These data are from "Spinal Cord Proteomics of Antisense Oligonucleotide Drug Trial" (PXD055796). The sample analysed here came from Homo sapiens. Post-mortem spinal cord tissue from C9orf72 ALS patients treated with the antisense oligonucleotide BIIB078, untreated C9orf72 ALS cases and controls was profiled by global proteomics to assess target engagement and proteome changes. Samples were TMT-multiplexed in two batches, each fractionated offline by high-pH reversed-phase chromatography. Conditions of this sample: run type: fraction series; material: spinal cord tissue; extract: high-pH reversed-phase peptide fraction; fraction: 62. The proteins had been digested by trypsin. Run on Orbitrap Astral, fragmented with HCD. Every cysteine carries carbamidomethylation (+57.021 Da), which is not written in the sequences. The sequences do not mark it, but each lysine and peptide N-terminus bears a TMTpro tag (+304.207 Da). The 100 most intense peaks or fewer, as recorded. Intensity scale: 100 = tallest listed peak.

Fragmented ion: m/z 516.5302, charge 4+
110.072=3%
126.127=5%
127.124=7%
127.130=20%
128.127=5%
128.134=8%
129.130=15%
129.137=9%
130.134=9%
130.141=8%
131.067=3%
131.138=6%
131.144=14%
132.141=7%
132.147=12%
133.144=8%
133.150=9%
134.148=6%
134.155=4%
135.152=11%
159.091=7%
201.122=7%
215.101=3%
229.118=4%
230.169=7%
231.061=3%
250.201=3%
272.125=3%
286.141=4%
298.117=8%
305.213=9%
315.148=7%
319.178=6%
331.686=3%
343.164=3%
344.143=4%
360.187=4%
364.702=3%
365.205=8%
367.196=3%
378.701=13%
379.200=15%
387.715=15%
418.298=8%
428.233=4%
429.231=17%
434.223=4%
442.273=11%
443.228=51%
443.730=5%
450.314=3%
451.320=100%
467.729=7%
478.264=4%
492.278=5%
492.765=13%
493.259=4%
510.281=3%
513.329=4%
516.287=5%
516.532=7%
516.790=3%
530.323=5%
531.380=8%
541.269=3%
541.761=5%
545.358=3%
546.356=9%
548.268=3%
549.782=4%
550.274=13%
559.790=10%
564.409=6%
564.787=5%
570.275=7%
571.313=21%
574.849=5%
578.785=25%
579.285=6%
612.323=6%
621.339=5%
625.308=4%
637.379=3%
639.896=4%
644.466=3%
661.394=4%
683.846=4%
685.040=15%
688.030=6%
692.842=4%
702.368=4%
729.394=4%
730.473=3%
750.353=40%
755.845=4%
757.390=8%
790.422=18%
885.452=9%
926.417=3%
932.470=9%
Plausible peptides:
1) HEWQVN(deam)GLDDIK - 0.95
Modifications: deamidation on N6
Calculated monoisotopic mass: 2062.0981 Da
Error: -3.1 ppm
Explained intensity: 66%
Backbone bonds with an ion: 10 of 11
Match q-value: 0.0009
Precursor neutral mass: 2062.092 Da
Order not fixed by the main ion series: L8-D9
Peak labels:
110.072,immonium H
126.127,tag reporter
127.124,tag reporter
127.130,tag reporter
128.127,tag reporter
128.134,tag reporter
129.130,tag reporter
129.137,tag reporter
130.134,tag reporter
130.141,tag reporter
131.138,tag reporter
131.144,tag reporter
132.141,tag reporter
132.147,tag reporter
133.144,tag reporter
133.150,tag reporter
134.148,tag reporter
134.155,tag reporter
135.152,tag reporter
159.091,immonium W
201.122,int LD-CO
215.101,int VN(deam)
229.118,int LD
231.061,int DD
272.125,int VN(deam)G
305.213,cleaved tag
344.143,int LDD
379.200,b3^2
434.223,b4-H2O^2
442.273,b1
443.228,b4^2
443.730,b4^2 13C
451.320,y1
492.765,b5^2
516.532,prec^4
541.269,b6-H2O^2
541.761,b6-NH3^2
550.274,b6^2
564.409,y2
570.275,b7-NH3^2
571.313,b2
578.785,b7^2
579.285,b7^2 13C
683.846,b9-H2O^2
692.842,b9^2
729.394,a3
750.353,b10^2
757.390,b3
885.452,b4